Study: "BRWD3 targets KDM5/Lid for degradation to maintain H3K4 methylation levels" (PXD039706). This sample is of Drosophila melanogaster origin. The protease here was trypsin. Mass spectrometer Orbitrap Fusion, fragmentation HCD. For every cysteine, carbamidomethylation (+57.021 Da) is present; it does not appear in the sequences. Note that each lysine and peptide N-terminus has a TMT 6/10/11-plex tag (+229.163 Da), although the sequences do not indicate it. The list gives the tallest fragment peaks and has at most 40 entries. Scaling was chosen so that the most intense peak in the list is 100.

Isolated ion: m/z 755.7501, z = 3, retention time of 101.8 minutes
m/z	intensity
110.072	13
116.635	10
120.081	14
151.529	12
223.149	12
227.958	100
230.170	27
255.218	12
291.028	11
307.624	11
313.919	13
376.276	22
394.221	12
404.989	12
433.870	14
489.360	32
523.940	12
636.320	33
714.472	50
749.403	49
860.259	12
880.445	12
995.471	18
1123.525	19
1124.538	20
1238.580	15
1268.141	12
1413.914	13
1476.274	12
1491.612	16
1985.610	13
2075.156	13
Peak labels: 376.276 y1+ | 489.360 y2+ | 714.472 y4+ | 636.320 b4+ | 749.403 b5+ | 880.445 b6+ | 995.471 b7+ | 1123.525 b8+ | 120.081 imm F | 230.170 cleaved tag | 1124.538 b8+ iso1
Plausible peptides:
- SGFDLMDQMLALPQLK - high
Chemical formula: C96[13C]8H171N21[15N]2O28S2
Backbone bonds with an ion: 8 of 15
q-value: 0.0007
From protein: LP01149p (Dmel\CG12237, Q9VWF0)
Measured neutral mass: 2264.228 Da
Residues the ladder does not order: S1-D4, M9-L12, P13-Q14